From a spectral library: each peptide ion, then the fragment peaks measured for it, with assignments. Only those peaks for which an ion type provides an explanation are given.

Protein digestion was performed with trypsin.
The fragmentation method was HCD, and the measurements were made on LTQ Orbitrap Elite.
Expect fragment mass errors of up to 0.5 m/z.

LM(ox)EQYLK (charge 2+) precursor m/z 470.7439
#1 [129.13] 49 "y1-18"
#2 [136.05] 19 "imm. Y"
#3 [147.13] 66 "y1"
#4 [260.23] 24 "y2"
#5 [261.18] 34 "b2"
#6 [372.27] 10 "b3-18"
#7 [390.26] 11 "b3"
#8 [405.30] 25 "y3-18"
#9 [414.40] 25 "y6^2"
#10 [423.34] 26 "y3"
#11 [424.23] 9 "y3 iso1"
#12 [518.22] 12 "b4"
#13 [551.33] 17 "y4"
#14 [680.41] 100 "y5"
#15 [794.51] 9 "b6"
#16 [827.47] 79 "y6"
#17 [828.47] 34 "y6 iso1"
Confidence: almost certain

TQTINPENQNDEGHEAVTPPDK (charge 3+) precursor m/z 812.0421
#1 [212.21] 4 "b2-18"
#2 [230.13] 33 "b2"
#3 [313.20] 15 "b3-18"
#4 [331.20] 19 "b3"
#5 [341.19] 2 "y3-18"
#6 [359.23] 3 "y3"
#7 [426.28] 11 "b4-18"
#8 [438.29] 3 "y4-18"
#9 [444.30] 3 "b4"
#10 [456.29] 36 "y4"
#11 [457.24] 11 "y4 iso1"
#12 [557.32] 10 "y5"
#13 [727.47] 3 "y7"
#14 [768.99] 3 "y14^2"
#15 [806.26] 13 "precursor-18^3"
#16 [826.18] 8 "y15^2"
#17 [856.56] 3 "y8"
#18 [890.69] 5 "y16^2"
#19 [939.26] 100 "y17^2 or b17^2"
#20 [996.32] 53 "y18^2"
#21 [1050.64] 2 "y10"
#22 [1052.81] 17 "y19^2"
#23 [1103.37] 35 "y20^2"
#24 [1179.70] 2 "y11"
#25 [1536.74] 4 "y14"
#26 [1650.87] 3 "y15"
Confidence: almost certain

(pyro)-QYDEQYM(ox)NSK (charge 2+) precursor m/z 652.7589
#1 [129.10] 22 "y1-18"
#2 [136.11] 36 "imm. Y"
#3 [147.09] 26 "y1"
#4 [216.16] 9 "y2-18"
#5 [217.11] 33 "y2-17"
#6 [234.13] 29 "y2"
#7 [247.12] 86 "a2"
#8 [258.08] 12 "b2-17"
#9 [275.11] 51 "b2"
#10 [331.16] 20 "y3-17"
#11 [348.19] 56 "y3"
#12 [373.14] 17 "b3-17"
#13 [390.18] 61 "b3"
#14 [391.21] 9 "b3 iso1"
#15 [477.18] 8 "y4-18"
#16 [491.21] 10 "a4"
#17 [495.25] 67 "y4"
#18 [496.29] 12 "y4 iso1"
#19 [501.17] 16 "b4-18"
#20 [519.17] 23 "b4"
#21 [647.28] 10 "b5"
#22 [658.32] 100 "y5"
#23 [659.30] 29 "y5 iso1"
#24 [786.38] 46 "y6"
#25 [787.41] 12 "y6 iso1"
#26 [810.29] 9 "b6"
#27 [897.41] 12 "y7-18"
#28 [915.44] 12 "y7"
Confidence: almost certain

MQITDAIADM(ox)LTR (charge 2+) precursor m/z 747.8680
#1 [175.08] 11 "y1"
#2 [232.19] 9 "a2"
#3 [243.06] 29 "b2-17"
#4 [260.13] 100 "b2"
#5 [373.17] 21 "b3"
#6 [536.41] 11 "y4"
#7 [722.39] 30 "y6"
#8 [835.43] 22 "y7"
#9 [906.52] 24 "y8"
#10 [1021.57] 20 "y9"
#11 [1022.52] 11 "y9 iso1"
#12 [1122.54] 53 "y10"
#13 [1123.54] 24 "y10 iso1"
#14 [1235.70] 55 "y11"
#15 [1236.69] 21 "y11 iso1"
Confidence: almost certain